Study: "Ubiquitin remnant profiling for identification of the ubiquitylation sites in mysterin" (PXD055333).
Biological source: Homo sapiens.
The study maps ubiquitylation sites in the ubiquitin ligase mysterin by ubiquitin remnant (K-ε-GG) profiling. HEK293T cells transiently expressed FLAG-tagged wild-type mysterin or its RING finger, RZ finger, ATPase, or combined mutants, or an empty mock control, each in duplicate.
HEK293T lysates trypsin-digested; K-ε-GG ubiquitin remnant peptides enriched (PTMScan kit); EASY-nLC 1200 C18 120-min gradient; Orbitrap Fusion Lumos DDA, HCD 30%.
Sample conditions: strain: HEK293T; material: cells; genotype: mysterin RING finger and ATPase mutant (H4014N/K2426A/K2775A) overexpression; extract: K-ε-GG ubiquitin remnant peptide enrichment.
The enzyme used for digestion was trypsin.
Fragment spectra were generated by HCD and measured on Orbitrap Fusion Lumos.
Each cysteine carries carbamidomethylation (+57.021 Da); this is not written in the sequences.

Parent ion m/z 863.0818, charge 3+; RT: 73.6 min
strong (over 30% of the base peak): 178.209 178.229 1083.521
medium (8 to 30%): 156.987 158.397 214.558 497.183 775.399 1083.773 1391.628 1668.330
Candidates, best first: {"IIDK[GG]EGDDYEVIPNSNFYVSR": "low"}
Measured neutral mass: 2586.224 Da
Peaks accounted for: y(9) (1083.521); b(11) (1391.628)